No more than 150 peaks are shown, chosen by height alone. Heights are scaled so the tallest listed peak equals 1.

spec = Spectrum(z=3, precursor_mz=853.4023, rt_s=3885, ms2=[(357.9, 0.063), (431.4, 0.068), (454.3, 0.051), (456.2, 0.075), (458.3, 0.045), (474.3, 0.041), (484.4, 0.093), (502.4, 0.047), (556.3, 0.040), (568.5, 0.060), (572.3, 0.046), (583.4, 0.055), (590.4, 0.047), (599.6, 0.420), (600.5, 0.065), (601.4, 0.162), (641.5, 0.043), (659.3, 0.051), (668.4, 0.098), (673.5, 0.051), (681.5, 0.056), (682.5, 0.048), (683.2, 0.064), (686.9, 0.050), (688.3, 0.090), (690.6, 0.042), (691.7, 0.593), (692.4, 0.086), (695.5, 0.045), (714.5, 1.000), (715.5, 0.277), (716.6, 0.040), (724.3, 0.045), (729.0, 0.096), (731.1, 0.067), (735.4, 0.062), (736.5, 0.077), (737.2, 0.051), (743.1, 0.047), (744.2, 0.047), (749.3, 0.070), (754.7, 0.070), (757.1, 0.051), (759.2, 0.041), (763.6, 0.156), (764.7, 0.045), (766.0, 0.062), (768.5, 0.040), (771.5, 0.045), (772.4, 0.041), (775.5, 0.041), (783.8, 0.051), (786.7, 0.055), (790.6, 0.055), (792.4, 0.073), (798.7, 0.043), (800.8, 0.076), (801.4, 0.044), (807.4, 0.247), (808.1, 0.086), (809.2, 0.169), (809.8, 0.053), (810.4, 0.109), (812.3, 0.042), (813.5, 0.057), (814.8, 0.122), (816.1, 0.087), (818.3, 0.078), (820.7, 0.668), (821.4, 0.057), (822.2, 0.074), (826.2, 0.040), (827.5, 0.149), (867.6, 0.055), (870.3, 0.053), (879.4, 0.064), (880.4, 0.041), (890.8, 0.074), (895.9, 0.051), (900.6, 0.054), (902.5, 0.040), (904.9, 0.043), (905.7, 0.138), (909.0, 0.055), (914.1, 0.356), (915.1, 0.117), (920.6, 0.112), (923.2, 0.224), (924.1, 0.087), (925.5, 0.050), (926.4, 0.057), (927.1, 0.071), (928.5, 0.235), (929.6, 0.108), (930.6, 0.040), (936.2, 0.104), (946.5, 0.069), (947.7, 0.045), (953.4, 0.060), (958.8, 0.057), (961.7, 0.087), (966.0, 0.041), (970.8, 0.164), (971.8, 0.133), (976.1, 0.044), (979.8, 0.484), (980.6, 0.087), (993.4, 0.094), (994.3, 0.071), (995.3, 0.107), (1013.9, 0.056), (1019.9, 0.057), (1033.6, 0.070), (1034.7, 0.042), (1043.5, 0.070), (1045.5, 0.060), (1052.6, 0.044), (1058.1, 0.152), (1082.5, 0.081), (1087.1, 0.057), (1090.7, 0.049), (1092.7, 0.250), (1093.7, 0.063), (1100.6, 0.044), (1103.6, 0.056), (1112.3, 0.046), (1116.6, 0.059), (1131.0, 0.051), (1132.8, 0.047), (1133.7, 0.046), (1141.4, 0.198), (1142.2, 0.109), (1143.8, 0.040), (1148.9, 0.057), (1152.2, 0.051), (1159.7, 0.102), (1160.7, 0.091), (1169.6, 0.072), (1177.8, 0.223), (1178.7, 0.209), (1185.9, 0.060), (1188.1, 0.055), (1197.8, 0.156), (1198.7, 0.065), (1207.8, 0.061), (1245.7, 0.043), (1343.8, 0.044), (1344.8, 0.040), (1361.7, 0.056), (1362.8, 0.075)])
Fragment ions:
y6: 714.5
y13++: 691.7
y20++: 979.8
y11++: 599.6
b20-H2O++: 914.1
y6 isotope: 715.5
y8 or b10-H2O: 928.5
b20++: 923.2
b13: 1177.8
b13 isotope: 1178.7
b6: 601.4
y11: 1197.8
y15++: 763.6
y7: 827.5
y19++: 936.2
b13-H2O: 1159.7
b5-H2O: 484.4
b13-H2O isotope: 1160.7
b7: 688.3
b18++: 816.1
b11: 1033.6
b10: 946.5
y4: 431.4
y11 isotope: 1198.7
b15: 1361.7
b12: 1090.7
b5: 502.4
b10 isotope: 947.7
y10: 1100.6
b11 isotope: 1034.7
Match: AVSEDVSNGSSGSPSPGDTLPWNLGK - 0.90
Modifications: none; Formula: C108H168N30O42; Share of listed intensity explained: 40%; Bond coverage: 13 of 25; Order not shown by the fragments: A1-D5, N8-S10, P14-S15, G17-D18, P21-W22, N23-K26

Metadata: The origin of the sample is Homo sapiens. Conditions of this sample: material: cancer cells. Digestion enzyme: trypsin. For these measurements the instrument was LTQ Orbitrap Velos and fragmentation was done by CID. Fragment m/z values are accurate only to about 0.5.